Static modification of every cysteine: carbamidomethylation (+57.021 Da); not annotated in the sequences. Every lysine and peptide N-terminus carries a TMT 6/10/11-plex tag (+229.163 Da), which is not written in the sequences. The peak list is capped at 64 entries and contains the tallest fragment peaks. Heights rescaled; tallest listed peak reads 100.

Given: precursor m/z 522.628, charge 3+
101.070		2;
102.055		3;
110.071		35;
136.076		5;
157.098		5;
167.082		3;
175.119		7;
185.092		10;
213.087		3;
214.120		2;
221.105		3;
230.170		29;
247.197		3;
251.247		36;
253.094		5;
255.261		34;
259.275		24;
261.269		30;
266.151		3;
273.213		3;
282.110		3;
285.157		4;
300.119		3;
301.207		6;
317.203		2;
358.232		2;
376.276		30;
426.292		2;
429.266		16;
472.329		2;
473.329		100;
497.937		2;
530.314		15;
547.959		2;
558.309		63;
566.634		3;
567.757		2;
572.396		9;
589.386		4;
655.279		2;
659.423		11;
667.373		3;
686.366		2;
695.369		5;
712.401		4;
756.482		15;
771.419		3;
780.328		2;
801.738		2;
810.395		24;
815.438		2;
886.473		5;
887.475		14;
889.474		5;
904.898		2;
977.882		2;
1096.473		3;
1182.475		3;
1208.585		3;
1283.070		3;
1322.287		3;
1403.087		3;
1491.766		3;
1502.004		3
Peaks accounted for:
376.276: y1
473.329: y2
572.396: y3
659.423: y4
756.482: y5
301.207: b1
429.266: b2
558.309: b3
695.369: b4
810.395: b5
273.213: a1
530.314: a3
667.373: a4
157.098: int PS-CO
167.082: int PS-H2O
185.092: int PS
213.087: int DP
253.094: int HD
282.110: int DPS-H2O
300.119: int DPS
101.070: imm Q
102.055: imm E
110.071: imm H
230.170: tag ion
Proposed sequence: AQEHDPSVPK - 99%
Chemical formula: C63[13C]8H114N16[15N]2O21
Theoretical neutral mass: 1564.8615 Da
Share of listed intensity explained: 62%
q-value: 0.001
Stretches of unproven order: none

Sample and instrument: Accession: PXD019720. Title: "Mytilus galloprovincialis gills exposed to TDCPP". Derived from Mytilus galloprovincialis. Sample details: run type: fraction series; material: gills; mixed conditions: control, solvent control (acetone) and TDCPP 10 µg/L at 7 and 28 days; extract: high pH reversed-phase peptide fraction; fraction: fraction 2. Protein digestion was performed with trypsin. Run on LTQ Orbitrap Elite.